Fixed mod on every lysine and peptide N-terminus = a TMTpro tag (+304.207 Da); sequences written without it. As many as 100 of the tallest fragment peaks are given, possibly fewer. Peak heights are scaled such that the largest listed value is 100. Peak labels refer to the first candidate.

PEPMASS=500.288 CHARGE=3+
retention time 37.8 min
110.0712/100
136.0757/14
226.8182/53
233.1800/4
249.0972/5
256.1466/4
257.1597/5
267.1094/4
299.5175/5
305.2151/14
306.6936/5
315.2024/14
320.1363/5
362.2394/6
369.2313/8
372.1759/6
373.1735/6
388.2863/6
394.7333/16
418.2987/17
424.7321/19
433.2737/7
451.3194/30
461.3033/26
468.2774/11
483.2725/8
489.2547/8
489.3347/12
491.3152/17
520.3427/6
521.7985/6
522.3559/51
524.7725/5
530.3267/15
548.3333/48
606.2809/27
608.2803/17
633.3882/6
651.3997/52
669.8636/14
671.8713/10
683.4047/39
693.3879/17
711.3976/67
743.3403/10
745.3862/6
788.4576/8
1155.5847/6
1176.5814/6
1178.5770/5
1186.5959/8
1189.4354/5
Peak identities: 110.0712 = immonium H | 136.0757 = immonium Y | 249.0972 = internal HE-H2O | 267.1094 = internal HE | 305.2151 = whole tag | 362.2394 = b1 | 394.7333 = y4^2 | 424.7321 = b5^2 | 451.3194 = y1 | 461.3033 = b2 | 489.2547 = b6^2 | 520.3427 = a3 | 522.3559 = y2 | 524.7725 = b7^2 | 530.3267 = b3-H2O | 548.3333 = b3 | 633.3882 = y3-H2O | 651.3997 = y3 | 683.4047 = a4 | 693.3879 = b4-H2O | 711.3976 = b4 | 788.4576 = y4
Top hit: GVSYHEAK, 99%
Intensity explained: 64%; Bonds covered: 7 of 7; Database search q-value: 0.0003; Precursor neutral mass: 1497.842 Da; Stretches of unproven order: none

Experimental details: The protease here was trypsin. The data come from Orbitrap Fusion Lumos.